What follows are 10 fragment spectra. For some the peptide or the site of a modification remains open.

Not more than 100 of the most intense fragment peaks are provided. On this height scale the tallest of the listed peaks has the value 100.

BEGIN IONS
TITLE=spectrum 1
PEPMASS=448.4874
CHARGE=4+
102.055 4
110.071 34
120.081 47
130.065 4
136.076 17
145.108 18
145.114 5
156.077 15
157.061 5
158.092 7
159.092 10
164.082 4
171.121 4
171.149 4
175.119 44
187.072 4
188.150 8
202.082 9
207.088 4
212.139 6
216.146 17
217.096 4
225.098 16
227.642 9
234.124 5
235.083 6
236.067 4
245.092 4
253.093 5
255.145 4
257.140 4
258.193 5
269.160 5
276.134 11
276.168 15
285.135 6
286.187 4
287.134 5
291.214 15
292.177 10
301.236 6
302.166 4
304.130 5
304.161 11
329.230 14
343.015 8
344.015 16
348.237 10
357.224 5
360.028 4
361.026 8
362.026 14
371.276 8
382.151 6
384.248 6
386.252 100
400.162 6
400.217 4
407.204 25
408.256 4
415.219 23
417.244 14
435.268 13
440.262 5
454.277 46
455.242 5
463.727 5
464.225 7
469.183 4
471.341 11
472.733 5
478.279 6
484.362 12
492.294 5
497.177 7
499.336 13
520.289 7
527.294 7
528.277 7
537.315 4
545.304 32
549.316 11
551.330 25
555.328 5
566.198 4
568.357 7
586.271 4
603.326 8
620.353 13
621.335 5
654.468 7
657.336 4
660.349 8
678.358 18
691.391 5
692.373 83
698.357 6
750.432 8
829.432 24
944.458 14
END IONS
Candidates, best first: unassigned

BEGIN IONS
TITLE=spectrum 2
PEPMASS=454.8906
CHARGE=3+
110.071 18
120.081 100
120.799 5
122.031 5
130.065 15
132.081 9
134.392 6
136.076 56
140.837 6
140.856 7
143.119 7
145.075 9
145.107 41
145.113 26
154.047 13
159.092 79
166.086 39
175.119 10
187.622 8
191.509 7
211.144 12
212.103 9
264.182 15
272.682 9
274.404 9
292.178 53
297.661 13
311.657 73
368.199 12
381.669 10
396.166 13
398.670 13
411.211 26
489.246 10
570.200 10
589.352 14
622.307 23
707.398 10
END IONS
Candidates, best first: unidentified

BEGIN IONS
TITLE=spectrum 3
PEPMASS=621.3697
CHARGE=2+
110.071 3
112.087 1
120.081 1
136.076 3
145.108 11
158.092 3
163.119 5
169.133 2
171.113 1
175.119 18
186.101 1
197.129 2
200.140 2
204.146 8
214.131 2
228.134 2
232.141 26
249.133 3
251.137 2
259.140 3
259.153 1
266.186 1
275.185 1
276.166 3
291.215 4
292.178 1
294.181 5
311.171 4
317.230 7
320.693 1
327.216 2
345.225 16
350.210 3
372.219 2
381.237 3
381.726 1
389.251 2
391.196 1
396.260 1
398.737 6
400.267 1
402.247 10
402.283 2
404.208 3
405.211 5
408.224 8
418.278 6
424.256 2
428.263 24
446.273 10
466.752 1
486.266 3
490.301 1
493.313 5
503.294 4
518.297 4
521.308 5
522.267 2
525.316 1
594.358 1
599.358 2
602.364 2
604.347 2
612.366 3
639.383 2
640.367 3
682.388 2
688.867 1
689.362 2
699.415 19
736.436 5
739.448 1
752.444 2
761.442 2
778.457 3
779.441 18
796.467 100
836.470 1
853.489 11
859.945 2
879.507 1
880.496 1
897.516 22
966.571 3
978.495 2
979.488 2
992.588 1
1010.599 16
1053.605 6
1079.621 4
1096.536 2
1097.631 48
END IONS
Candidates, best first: unknown

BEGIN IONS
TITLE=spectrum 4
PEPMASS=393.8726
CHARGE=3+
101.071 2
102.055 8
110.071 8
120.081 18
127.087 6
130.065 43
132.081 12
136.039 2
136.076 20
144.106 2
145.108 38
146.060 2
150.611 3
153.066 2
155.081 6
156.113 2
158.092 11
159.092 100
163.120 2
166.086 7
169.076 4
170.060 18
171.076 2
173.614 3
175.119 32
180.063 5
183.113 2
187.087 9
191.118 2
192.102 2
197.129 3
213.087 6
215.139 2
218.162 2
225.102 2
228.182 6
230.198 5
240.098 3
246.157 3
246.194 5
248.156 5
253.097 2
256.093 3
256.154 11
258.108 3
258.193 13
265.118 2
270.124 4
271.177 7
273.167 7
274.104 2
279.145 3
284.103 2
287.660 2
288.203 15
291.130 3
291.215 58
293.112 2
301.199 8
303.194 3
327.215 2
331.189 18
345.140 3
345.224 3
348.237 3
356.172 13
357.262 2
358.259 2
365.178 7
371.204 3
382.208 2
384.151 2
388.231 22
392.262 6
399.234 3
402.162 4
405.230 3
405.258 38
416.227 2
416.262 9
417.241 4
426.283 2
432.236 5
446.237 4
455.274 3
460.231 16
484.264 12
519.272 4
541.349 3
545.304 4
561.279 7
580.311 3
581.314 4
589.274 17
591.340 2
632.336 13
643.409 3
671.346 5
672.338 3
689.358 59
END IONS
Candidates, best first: unknown

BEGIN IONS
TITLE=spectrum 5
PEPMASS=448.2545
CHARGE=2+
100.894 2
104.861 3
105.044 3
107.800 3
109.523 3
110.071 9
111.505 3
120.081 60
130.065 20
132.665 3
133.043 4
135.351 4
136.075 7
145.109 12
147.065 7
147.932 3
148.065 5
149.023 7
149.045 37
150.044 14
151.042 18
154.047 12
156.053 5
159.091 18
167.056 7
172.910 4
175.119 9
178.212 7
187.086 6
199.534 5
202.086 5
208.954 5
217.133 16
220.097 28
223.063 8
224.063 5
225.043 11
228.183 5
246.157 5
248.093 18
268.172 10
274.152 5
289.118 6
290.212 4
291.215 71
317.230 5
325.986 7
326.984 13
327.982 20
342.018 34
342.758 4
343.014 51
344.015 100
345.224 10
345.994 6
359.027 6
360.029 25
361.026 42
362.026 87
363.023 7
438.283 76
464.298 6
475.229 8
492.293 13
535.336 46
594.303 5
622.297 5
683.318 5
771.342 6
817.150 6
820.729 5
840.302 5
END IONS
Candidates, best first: no reliable match

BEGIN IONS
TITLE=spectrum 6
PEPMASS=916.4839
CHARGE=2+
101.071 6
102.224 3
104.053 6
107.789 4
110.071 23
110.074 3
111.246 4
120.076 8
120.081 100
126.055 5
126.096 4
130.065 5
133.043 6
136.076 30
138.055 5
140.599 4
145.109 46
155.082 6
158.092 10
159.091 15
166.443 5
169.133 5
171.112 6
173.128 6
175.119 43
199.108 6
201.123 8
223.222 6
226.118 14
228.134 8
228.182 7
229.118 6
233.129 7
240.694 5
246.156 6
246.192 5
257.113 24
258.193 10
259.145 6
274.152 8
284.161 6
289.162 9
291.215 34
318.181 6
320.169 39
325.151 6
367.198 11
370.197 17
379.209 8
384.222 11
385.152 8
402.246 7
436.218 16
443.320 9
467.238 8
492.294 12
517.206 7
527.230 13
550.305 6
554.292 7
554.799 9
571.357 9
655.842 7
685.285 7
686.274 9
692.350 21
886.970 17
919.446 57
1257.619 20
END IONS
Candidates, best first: unknown

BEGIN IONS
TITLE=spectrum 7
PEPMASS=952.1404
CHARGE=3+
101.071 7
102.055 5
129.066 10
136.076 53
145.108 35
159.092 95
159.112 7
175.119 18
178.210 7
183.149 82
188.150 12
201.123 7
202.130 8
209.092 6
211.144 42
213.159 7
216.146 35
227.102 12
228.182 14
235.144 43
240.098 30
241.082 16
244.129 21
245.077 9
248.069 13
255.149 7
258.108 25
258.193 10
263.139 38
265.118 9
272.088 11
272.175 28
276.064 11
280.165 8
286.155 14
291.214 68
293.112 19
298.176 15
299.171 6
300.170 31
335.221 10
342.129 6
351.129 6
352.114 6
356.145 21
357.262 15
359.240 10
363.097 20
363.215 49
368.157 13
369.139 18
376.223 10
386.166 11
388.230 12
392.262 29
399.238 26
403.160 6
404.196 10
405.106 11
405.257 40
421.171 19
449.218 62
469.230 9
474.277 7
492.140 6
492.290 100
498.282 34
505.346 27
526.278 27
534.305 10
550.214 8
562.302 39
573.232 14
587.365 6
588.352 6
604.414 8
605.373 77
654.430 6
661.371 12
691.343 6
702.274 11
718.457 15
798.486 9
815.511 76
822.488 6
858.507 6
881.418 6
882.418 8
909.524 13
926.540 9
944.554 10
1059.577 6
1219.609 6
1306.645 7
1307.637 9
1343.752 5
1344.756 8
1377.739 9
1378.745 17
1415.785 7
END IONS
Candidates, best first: unassigned

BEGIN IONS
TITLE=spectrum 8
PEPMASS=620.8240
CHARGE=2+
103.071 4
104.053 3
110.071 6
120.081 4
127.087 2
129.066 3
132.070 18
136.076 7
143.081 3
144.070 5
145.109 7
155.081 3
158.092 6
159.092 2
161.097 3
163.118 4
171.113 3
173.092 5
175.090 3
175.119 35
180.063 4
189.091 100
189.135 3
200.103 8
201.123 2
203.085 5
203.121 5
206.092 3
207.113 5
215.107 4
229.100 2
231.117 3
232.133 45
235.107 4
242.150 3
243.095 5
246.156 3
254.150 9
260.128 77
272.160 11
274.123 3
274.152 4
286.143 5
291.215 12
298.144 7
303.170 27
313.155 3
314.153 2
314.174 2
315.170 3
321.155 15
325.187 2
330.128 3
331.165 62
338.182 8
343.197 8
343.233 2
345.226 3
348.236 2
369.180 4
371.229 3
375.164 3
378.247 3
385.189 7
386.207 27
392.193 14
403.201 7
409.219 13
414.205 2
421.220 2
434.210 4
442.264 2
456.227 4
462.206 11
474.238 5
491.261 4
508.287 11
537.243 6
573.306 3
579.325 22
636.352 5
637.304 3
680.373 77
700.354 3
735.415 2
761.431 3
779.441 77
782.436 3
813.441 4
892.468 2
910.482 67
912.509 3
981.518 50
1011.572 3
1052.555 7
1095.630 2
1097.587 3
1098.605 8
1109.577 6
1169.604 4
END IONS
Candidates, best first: unidentified

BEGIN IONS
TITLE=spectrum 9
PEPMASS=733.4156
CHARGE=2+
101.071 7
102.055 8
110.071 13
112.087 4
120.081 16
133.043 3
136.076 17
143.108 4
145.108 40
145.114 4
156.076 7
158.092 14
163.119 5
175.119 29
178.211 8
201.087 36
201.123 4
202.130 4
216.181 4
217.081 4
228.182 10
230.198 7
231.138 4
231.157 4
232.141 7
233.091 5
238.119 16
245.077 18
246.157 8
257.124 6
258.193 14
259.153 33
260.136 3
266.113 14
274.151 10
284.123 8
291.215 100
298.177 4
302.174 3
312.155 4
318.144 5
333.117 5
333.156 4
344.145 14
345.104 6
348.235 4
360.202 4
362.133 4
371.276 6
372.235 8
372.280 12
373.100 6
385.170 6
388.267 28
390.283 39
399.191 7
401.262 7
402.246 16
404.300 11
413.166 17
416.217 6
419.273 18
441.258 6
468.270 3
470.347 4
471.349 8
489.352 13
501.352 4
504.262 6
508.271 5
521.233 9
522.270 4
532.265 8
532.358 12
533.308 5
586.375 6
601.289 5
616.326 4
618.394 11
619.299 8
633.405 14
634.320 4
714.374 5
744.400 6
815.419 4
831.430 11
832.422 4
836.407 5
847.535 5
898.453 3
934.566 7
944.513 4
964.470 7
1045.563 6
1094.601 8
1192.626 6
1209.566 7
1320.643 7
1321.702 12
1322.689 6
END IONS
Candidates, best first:
- [iTRAQ4plex]-NIC[Carbamidomethyl]SLTTIQK[iTRAQ4plex]: strong
Modified residues: an iTRAQ 4-plex tag on the N-terminus, carbamidomethylation on C3 and an iTRAQ 4-plex tag on K10
Calculated mass: 1464.8214 Da
Bonds covered: 8 of 9
Ions assigned:
ion	m/z
y1+	291.215
y2+	419.273
y3+	532.358
y4+	633.405
y6+	847.535
y7+	934.566
y8+	1094.601
b1+	259.153
b2+	372.235
b3+	532.265
b4+	619.299
y2-H2O+	401.262
y2-NH3+	402.246
b4-H2O+	601.289
b5-H2O+	714.374
b6-H2O+	815.419
a1+	231.157
Q immonium	101.071
C(cam) immonium	133.043
whole tag	145.108

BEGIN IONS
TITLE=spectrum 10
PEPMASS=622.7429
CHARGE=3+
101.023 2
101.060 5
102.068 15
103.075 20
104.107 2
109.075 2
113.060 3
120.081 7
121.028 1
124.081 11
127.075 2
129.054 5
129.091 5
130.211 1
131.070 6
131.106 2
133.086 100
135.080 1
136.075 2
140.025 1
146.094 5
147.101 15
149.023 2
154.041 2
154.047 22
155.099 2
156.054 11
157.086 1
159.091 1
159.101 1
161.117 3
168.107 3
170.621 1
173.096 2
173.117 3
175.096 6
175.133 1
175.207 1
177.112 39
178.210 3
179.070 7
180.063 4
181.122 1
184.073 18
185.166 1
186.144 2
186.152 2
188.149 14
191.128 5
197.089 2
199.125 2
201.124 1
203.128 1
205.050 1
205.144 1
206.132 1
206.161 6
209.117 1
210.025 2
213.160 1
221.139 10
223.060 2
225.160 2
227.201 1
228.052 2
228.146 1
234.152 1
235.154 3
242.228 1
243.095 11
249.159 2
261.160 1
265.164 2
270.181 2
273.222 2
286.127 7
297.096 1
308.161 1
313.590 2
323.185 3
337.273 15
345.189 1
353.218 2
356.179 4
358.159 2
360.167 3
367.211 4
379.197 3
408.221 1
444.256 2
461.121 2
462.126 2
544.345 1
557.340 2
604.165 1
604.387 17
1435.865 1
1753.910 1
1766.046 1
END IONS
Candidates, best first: no reliable match

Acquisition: Sample species: Mus musculus. The sample: material: sperm; itraq mix: Cmtm4 knockout and wild type. Cleaved with trypsin. Instrument of acquisition: Q Exactive.